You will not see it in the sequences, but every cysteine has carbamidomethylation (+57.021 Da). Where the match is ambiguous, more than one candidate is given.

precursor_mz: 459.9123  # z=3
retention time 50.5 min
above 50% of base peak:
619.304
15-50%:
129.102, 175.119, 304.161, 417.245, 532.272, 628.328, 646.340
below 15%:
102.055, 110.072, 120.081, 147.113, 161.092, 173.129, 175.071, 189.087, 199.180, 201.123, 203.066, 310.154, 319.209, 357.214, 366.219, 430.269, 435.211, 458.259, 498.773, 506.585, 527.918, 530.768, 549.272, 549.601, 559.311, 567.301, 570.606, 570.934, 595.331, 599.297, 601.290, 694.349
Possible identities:
* STKLESLSDLER (confidence 99%)
Theoretical neutral mass: 1376.7147 Da
Error: +0.3 ppm
Matched intensity: 70%
From protein: Lysine-specific demethylase 5B (KDM5B, Q9UGL1)
Residues: 1119-1130
Precursor neutral mass: 1376.715 Da
Annotated peaks:
| m/z | ion |
|---|---|
| 619.30 | y5 |
| 532.27 | y4 |
| 417.25 | y3 |
| 646.34 | b6 |
| 175.12 | y1 |
| 628.33 | b6-H2O |
| 304.16 | y2 |
| 201.12 | int. SL |
| 173.13 | int. SL-CO |
| 203.07 | int. SD |
| 189.09 | b2 |
| 559.31 | b5 |
| 310.15 | y5++ |
| 458.26 | int. KLES |
| 102.06 | imm E |
| 161.09 | a2 |
| 430.27 | b4 |
| 595.33 | y10++ |
| 601.29 | y5-H2O |
| 175.07 | int. SD-CO |

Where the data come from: Organism: Homo sapiens. Conditions of this sample: strain: U2OS; treatment: hydroxyurea; time: 24 h; extract: His10-SUMO-2 conjugate purification (denaturing). The peptides result from digestion with trypsin. Fragmentation type: HCD.